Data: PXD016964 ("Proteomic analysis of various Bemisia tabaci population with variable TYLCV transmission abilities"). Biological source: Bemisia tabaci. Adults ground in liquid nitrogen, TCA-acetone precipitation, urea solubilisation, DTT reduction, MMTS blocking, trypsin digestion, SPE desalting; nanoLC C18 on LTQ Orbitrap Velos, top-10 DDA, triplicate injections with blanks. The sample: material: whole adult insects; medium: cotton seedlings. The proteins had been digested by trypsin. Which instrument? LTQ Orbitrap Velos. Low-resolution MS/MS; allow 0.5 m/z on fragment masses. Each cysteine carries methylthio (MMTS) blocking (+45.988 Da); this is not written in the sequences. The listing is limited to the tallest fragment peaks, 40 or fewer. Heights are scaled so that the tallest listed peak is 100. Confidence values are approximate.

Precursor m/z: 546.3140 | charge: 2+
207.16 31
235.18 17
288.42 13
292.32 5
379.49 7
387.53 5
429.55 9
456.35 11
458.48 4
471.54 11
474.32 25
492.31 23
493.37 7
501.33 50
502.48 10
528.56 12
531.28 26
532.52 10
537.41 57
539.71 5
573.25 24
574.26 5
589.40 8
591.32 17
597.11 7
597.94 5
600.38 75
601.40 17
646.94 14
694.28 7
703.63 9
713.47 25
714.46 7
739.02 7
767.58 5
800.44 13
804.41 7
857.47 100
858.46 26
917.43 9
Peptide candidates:
- SFGSLVNVLR, high, 99%
PTMs: none; Calculated monoisotopic mass: 1090.6135 Da; Mass error: -0.0 ppm; Share of listed intensity explained: 79%; Cleavages seen: 7 of 9; Residues whose order the peaks leave open: S1-F2, N7-V8
What each peak is: 207.16 [a2], 235.18 [b2], 288.42 [y2], 292.32 [b3], 429.55 [y8++], 474.32 [b5-H2O], 492.31 [b5], 493.37 [b5 M+1], 501.33 [y4], 502.48 [y4 M+1], 537.41 [p-H2O++], 573.25 [b6-H2O], 574.26 [b6-H2O M+1], 591.32 [b6], 600.38 [y5], 601.40 [y5 M+1], 713.47 [y6], 714.46 [y6 M+1], 800.44 [y7], 804.41 [b8], 857.47 [y8], 858.46 [y8 M+1], 917.43 [b9]